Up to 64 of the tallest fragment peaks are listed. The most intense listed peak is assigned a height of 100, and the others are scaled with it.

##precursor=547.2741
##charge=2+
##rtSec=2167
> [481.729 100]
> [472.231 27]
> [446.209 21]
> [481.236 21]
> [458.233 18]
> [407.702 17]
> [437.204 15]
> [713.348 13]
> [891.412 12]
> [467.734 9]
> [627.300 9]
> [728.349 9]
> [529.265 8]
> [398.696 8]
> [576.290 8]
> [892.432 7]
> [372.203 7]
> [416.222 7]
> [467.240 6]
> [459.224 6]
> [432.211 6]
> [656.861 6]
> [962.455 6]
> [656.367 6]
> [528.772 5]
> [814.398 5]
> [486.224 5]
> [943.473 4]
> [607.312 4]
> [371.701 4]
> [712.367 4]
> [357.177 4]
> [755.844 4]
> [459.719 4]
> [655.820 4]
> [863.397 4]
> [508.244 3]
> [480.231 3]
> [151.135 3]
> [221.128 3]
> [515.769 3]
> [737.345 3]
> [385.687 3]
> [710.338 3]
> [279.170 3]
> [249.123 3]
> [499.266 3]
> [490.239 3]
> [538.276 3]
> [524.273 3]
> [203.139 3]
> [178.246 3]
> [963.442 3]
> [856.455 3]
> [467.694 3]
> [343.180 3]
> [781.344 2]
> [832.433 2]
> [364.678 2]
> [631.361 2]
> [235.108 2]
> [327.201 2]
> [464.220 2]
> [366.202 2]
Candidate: GRHEFTYAL
Reliability: 0.99
Lower-ranked matches: n/a
PTMs: none; Chemical formula: C50H72N14O14; Calculated monoisotopic mass: 1092.5352 Da; Cleavages seen: 5 of 8; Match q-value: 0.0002; Protein match: Alpha-mannosidase 2C1 (MAN2C1, Q9NTJ4); Position in protein: 900-908; Neutral mass: 1092.534 Da; Order not fixed by the main ion series: G1-E4
Ion assignments: y2 203.139 | y3 366.202 | b4 480.231 | b5 627.300 | b6 728.349 | b6^2 364.678 | b7 891.412 | b7^2 446.209 | b8 962.455 | b8^2 481.729 | b6-H2O 710.338 | b7-H2O^2 437.204

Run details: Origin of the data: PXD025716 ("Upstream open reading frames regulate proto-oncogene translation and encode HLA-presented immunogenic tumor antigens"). Sample species: Homo sapiens. Recorded for this sample: material: CD34-enriched hematopoietic progenitor cells from mobilized blood; clinical group: benign (no hematological malignancy); extract: HLA class I peptides (W6/32 immunoaffinity); method: nano-LC-MS/MS, Orbitrap Fusion Lumos, CID, positive. A protease was not used on the sample before the peptides were measured. Precursor fragmentation: CID.